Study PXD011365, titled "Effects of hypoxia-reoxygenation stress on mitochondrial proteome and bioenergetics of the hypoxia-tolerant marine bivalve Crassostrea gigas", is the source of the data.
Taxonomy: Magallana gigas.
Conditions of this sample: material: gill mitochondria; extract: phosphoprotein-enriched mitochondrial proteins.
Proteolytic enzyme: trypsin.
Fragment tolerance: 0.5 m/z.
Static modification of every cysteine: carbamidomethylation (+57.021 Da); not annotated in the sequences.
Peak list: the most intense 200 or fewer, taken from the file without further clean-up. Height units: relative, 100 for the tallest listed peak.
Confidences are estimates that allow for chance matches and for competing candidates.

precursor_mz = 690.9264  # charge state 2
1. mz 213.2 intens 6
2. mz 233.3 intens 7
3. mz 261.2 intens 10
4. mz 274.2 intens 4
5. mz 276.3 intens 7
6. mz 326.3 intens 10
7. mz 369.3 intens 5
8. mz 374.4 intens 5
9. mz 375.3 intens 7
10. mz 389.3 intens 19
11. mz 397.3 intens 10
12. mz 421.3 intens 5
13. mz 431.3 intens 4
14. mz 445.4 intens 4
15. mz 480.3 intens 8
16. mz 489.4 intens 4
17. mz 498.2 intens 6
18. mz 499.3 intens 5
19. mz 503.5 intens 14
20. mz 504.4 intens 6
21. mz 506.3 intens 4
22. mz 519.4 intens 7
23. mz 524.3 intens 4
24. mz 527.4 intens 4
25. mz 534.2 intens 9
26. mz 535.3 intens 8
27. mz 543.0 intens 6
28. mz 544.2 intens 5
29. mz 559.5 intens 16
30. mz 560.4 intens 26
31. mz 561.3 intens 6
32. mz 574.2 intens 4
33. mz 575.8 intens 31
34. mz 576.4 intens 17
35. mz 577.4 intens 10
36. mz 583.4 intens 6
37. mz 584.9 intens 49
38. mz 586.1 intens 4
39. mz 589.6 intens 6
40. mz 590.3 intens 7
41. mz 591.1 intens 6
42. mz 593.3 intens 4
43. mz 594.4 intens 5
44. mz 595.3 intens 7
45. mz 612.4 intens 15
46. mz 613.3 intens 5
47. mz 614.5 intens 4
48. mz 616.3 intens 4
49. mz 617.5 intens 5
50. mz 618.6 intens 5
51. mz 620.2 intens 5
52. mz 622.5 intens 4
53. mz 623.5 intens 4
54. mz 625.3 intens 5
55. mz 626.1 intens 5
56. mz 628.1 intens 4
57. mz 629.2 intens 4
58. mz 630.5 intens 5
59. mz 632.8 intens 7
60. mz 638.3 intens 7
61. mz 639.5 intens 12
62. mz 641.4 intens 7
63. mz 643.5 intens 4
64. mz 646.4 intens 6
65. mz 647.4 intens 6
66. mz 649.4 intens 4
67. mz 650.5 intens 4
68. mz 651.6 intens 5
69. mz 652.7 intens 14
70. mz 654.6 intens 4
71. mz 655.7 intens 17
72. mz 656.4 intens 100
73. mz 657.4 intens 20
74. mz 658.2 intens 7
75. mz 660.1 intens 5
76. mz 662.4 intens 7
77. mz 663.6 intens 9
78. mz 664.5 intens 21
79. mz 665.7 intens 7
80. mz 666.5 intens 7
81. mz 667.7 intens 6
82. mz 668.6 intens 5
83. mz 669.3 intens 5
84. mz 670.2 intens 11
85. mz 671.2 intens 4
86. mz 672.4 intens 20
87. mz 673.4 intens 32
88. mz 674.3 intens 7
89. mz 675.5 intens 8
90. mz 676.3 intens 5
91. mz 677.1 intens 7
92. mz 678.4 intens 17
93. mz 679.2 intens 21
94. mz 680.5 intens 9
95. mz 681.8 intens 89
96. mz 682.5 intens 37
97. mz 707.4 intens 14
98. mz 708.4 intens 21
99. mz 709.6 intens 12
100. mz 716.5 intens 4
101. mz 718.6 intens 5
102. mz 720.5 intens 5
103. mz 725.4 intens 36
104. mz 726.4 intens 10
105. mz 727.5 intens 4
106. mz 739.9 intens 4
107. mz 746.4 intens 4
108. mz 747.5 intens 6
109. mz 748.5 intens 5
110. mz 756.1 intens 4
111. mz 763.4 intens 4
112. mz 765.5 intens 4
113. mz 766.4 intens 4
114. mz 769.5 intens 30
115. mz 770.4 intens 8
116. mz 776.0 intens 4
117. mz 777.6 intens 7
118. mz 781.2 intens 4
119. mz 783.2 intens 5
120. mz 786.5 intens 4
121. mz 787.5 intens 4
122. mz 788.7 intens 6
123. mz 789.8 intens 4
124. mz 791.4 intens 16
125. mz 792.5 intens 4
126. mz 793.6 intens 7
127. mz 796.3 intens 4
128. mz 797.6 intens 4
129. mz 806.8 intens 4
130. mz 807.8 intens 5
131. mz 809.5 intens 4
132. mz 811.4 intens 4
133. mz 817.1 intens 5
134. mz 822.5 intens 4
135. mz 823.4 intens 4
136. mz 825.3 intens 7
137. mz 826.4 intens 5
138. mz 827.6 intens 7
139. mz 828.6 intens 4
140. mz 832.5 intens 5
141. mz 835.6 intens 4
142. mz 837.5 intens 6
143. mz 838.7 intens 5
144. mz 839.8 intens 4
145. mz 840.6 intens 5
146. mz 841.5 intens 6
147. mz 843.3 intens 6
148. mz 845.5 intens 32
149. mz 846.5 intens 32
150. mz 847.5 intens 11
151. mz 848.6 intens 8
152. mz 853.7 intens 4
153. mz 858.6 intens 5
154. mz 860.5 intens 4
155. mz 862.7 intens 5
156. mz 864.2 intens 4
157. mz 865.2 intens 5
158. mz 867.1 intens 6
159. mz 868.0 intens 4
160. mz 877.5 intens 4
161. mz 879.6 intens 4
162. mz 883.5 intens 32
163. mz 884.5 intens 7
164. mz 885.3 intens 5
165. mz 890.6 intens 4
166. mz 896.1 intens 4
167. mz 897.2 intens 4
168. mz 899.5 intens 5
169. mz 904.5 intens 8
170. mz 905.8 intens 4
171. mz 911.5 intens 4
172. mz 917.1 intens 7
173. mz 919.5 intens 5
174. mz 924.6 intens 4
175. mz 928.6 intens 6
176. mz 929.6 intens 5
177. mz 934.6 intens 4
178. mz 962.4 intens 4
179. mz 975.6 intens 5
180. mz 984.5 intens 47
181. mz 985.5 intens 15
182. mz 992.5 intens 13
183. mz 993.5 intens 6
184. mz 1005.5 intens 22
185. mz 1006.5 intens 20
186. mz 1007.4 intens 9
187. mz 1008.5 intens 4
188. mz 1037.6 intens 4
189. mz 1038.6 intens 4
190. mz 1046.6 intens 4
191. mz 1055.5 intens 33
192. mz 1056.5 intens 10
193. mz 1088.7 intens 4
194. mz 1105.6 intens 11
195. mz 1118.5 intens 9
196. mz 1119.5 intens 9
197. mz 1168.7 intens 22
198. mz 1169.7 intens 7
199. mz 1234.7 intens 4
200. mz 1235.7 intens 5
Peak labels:
y3	389.3
y6	656.4
y7	769.5
y8	883.5
y9	984.5
y10	1055.5
y11	1168.7
y11^2+	584.9
b2	213.2
b3	326.3
b4	397.3
b6	612.4
b7	725.4
b8	822.5
b9	879.6
b10	992.5
b11	1105.6
b12	1234.7
y10-H2O	1037.6
b5-H2O	480.3
b6-NH3	595.3
b7-H2O	707.4
b7-NH3	708.4
parent-H2O^2+	681.8
b6 M+1	613.3
y6 M+1	657.4
b7-NH3 M+1	709.6
b7 M+1	726.4
y7 M+1	770.4
y8 M+1	884.5
y9 M+1	985.5
b10 M+1	993.5
y10 M+1	1056.5
y11 M+1	1169.7
Proposed peptide: VLLATNLPGLLEK
Confidence in the match: 99%
Modifications: none | Precursor mass error: -0.4 ppm | Share of listed intensity explained: 37% | Bond coverage: 11 of 12 | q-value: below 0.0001 | Precursor neutral mass: 1379.838 Da